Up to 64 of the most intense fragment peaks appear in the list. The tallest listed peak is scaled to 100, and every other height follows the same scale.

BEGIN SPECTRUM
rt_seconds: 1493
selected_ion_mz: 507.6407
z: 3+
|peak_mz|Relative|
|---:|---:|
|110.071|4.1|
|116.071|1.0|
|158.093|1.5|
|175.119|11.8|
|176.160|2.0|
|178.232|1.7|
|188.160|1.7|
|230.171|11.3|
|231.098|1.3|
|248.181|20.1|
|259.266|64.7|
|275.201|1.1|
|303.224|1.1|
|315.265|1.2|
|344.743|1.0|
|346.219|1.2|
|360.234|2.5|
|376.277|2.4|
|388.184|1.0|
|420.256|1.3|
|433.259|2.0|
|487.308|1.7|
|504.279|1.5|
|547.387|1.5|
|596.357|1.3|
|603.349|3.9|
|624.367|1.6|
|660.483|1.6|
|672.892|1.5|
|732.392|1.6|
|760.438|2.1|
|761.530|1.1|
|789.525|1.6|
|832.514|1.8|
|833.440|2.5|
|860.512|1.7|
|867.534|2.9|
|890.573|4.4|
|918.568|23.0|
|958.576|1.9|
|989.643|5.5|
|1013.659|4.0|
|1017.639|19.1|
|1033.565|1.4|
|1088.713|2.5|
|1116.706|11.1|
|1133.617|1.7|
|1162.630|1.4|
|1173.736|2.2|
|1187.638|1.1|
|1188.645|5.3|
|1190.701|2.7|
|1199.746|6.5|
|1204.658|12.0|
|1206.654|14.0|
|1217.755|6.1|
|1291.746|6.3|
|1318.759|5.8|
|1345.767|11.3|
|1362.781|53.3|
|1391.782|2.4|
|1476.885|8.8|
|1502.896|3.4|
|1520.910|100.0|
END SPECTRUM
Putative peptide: [+229.1629]-TK[+229.1629]TEVVTER (99%)
Elemental formula: C60[13C]8H119N15[15N]2O21 | Theoretical neutral mass: 1519.8976 Da | Precursor mass error: +1.8 ppm | Bonds covered: 8 of 8 | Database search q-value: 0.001 | Taxon: Bacillus subtilis | Neutral mass: 1519.900 Da | Termini: one end was not made by the enzyme | Order taken from the database: none
Fragment ions:
158.09,y1-NH3
175.12,y1
230.17,whole tag
303.22,a1
344.74,b2^2+
388.18,y3-NH3
504.28,y4
603.35,y5
660.48,a2
732.39,y6
761.53,a3
789.53,b3
833.44,y7
890.57,a4
918.57,b4
989.64,a5
1017.64,b5
1088.71,a6
1116.71,b6
1190.70,y8
1199.75,b7-H2O
1217.76,b7
1520.91,precursor

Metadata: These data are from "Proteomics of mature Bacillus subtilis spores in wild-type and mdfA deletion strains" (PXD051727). Sampled organism(s): Bacillus subtilis PY79. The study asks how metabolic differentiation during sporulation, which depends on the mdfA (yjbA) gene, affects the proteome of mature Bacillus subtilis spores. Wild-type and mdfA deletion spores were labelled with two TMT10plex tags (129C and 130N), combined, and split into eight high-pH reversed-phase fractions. The sample: strain: PY79; material: mature spores; extract: high pH reversed-phase peptide fraction; fraction: 8. Enzymatic digestion was performed using trypsin. The instrument used was Orbitrap Fusion.